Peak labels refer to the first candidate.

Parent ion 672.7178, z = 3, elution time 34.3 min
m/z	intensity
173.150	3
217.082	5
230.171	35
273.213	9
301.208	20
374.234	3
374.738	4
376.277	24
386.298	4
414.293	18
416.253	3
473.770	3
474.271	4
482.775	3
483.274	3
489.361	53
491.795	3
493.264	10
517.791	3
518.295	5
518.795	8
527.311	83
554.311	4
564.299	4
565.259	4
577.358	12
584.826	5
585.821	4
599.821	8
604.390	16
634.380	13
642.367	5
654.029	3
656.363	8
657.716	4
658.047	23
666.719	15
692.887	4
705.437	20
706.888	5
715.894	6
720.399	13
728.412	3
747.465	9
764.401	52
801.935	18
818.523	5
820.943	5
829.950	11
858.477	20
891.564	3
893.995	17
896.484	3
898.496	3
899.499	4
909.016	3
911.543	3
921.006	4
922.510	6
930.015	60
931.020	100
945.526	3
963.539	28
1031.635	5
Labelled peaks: none
Candidate sequences: not identified

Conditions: The sample was prepared from Chlamydomonas reinhardtii. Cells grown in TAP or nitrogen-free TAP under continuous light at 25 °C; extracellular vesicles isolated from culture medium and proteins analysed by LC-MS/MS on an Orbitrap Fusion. Conditions of this sample: material: extracellular vesicles from culture medium. Proteolysis: trypsin. The instrument was Orbitrap Fusion, and the fragmentation method was HCD.